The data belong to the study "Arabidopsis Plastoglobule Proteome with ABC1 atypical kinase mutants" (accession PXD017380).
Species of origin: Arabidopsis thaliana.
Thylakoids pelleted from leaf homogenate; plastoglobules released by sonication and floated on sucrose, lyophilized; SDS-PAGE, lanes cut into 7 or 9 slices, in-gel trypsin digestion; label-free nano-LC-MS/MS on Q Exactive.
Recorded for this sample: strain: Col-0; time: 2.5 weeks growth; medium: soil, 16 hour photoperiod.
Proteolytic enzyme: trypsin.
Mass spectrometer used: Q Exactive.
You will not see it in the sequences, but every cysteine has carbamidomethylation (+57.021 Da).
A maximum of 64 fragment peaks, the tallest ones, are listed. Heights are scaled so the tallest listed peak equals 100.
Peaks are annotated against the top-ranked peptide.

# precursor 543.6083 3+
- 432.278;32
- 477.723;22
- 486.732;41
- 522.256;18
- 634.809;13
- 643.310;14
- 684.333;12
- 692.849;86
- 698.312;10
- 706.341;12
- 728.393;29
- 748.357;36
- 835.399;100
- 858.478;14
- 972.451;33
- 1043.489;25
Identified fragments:
835.399 → y8
692.849 → y13^2
486.732 → y9^2
748.357 → y7
972.451 → y9
1043.489 → y10
477.723 → y9-H2O^2
522.256 → y10^2
643.310 → y12^2
634.809 → y12-NH3^2
684.333 → y13-NH3^2
Peptide: MLVELAHSSNDGVTR
Confidence in the match: 0.90
Chemical formula: C67H113N21O24S
Error: +2.6 ppm
Bonds covered: 6 of 14
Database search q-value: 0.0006
Measured neutral mass: 1627.803 Da
Residues the ladder does not order: M1-L2, E4-L5, S9-R15